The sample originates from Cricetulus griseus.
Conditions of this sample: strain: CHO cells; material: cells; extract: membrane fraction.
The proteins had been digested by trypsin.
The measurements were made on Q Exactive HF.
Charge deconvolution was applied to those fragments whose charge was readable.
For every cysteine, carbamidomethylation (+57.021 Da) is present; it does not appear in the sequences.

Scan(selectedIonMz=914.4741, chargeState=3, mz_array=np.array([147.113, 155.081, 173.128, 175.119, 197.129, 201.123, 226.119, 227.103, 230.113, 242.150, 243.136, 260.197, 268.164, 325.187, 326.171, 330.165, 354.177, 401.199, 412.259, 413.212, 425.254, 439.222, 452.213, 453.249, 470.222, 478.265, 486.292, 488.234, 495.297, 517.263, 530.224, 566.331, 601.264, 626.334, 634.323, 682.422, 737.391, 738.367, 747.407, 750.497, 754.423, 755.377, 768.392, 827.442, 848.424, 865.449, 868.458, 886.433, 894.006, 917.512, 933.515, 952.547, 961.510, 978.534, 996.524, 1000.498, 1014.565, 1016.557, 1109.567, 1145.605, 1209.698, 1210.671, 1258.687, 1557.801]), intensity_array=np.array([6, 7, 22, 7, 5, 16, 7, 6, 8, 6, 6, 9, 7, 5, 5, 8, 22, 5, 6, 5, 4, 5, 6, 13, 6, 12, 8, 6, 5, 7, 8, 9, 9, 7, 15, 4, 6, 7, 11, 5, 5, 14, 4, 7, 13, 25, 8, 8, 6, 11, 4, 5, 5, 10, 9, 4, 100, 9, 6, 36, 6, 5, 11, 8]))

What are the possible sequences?
SLEASMPGAQVLGNQIMPGLLNMEIK
Confidence: firm, 99%
Runners-up: none in contention

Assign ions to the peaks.
147.113 -> y1, 260.197 -> y2, 634.323 -> y5, 747.407 -> y6, 917.512 -> y8, 1014.565 -> y9, 1145.605 -> y10, 1258.687 -> y11, 1557.801 -> y14, 201.123 -> b2, 330.165 -> b3, 401.199 -> b4, 488.234 -> b5, 827.442 -> y15-NH3(2+), 470.222 -> b5-H2O, 601.264 -> b6-H2O, 173.128 -> a2, 155.081 -> internal-PG, 226.119 -> internal-PGA, 242.150 -> internal-QI, 243.136 -> internal-LE, 268.164 -> internal-PGL, 354.177 -> internal-PGAQ, 413.212 -> internal-LGNQ, 566.331 -> internal-PGAQVL, 626.334 -> internal-PGLLNM

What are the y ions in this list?
y1, y2, y5, y6, y8, y9, y10, y11 and y14.

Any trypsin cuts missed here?
No, none.